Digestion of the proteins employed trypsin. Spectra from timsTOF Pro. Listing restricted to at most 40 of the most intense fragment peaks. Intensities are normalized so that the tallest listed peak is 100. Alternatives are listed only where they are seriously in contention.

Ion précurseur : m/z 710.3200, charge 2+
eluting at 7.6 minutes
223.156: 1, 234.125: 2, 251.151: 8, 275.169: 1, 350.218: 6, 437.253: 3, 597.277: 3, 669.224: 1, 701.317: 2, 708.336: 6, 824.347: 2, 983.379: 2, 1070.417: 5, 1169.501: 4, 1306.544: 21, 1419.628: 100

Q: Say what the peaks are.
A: {"y3+ +GAK": 275.169, "y7+": 708.336, "y9+ +C[Carbamidomethyl]D": 983.379, "y10+ +S": 1070.417, "y11+ +V": 1169.501, "y12+ +H": 1306.544, "b2+ +IH": 251.151, "b3+ +V": 350.218, "b4+ +S": 437.253, "b5+ +C[Carbamidomethyl]": 597.277, "a2+": 223.156, "prec-H2O++": 701.317, "prec+": 1419.628}

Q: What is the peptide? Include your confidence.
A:
#1 IHVSC[Carbamidomethyl]DC[Carbamidomethyl]TTAGAK, probability 0.99

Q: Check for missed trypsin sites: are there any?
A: There are none.

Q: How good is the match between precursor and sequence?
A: Since the calculated m/z is 710.3214, the error works out to -2.0 ppm.

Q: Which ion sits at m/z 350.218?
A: The peak at m/z 350.218 is b3+: the first 3 residues (IHV), charge 1+.

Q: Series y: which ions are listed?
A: y3, y7, y9, y10, y11 and y12.